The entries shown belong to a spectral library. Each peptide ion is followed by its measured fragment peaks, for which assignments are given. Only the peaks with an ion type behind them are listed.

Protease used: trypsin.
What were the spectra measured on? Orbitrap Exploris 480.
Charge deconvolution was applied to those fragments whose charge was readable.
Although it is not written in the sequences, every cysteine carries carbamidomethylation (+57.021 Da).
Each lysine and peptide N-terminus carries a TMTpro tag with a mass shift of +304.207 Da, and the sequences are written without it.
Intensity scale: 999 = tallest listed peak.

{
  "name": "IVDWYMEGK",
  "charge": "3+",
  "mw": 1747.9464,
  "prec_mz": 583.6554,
  "msms": [[136.075, 999, "immonium Y"], [159.091, 671, "immonium W"], [233.095, 49, "ME-CO internal"], [254.674, 98, "y2^2"], [261.090, 37, "ME internal"], [305.213, 234, "whole tag"], [390.302, 115, "a1"], [418.297, 378, "b1"], [451.319, 539, "y1"], [508.340, 517, "y2"], [517.367, 75, "b2"], [632.392, 893, "b3"], [637.383, 430, "y3"], [790.477, 81, "a4"], [818.472, 253, "b4"]]
}
Match probability: 0.99